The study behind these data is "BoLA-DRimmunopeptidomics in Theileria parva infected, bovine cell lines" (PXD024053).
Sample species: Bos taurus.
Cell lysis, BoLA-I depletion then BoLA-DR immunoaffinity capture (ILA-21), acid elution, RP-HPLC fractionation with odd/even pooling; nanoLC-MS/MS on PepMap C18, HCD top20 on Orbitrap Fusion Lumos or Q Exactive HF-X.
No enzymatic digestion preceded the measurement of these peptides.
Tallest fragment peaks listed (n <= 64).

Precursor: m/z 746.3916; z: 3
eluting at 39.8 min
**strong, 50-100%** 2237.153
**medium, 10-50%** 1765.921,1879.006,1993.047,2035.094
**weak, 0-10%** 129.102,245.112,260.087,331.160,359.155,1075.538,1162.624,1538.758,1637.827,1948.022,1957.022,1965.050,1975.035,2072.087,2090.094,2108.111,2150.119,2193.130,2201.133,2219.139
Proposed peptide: SDGVIKVFNDMKVRKSSTPE
Certainty: firm, 99%
Competing matches: none
Modified residues: none
Elemental formula: C96H161N27O32S
Monoisotopic mass: 2236.1522 Da
Backbone bonds with an ion: 10 of 19
Observed mass: 2236.153 Da
Residues the ladder does not order: F8-D10, M11-T18
Peaks accounted for:
| m/z | ion |
|---|---|
| 2237.153 | p |
| 1993.047 | b18 |
| 1879.006 | y16 |
| 1765.921 | y15 |
| 2035.094 | y18 |
| 245.112 | y2 |
| 1975.035 | b18-H2O |
| 1637.827 | y14 |
| 1162.624 | y10 |
| 1538.758 | y13 |
| 2090.094 | b19 |
| 359.155 | b4 |
| 1965.050 | a18 |
| 1075.538 | b10 |
| 260.087 | b3 |
| 2150.119 | y19 |
| 331.160 | a4 |
| 2072.087 | b19-H2O |